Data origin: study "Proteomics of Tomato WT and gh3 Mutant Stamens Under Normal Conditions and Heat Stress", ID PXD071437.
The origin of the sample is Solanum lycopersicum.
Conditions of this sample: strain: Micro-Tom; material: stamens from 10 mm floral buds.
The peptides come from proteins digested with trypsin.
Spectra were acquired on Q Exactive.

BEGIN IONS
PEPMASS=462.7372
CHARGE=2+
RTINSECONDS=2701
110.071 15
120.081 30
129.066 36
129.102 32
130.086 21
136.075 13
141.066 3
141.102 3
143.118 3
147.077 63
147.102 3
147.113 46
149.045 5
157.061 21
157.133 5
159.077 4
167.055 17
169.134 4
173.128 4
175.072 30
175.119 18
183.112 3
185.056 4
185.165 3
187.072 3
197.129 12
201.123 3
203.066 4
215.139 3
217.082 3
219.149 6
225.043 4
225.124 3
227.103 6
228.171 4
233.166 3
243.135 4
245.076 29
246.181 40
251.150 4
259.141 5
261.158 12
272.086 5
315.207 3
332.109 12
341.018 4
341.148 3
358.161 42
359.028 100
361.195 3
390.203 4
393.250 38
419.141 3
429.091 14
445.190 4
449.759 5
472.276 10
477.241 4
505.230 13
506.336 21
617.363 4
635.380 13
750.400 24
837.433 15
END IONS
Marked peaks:
* 147.113 = y1 +K
* 246.181 = y2 +V
* 393.250 = y3 +F
* 506.336 = y4 +I
* 635.380 = y5 +E
* 750.400 = y6 +D
* 837.433 = y7 +S
* 175.072 = b2 +SS
* 419.141 = b4 +DE
* 129.102 = y1-H2O
* 130.086 = y1-NH3
* 228.171 = y2-H2O
* 617.363 = y5-H2O
* 157.061 = b2-H2O
* 272.086 = b3-H2O
* 147.077 = a2
* 185.056 = int(SD-H2O)
* 203.066 = int(SD)
* 215.139 = int(EI-CO)
* 217.082 = int(DE-CO)
* 225.124 = int(EI-H2O)
* 233.166 = int(IF-CO)
* 243.135 = int(EI)
* 245.076 = int(DE)
* 261.158 = int(IF)
* 332.109 = int(SDE)
* 358.161 = int(DEI)
* 390.203 = int(EIF)
* 445.190 = int(SDEI)
* 505.230 = int(DEIF)
* 120.081 = imm(F)
Interpretation: SSDEIFVK (99%)
Modifications: none; Chemical formula: C41H65N9O15; Bonds covered: 7 of 7; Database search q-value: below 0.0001; Protein: Hyaluronan/mRNA-binding protein domain-containing protein (LOC101255921, A0A3Q7EJL3); Measured neutral mass: 923.460 Da; Residues the ladder does not order: none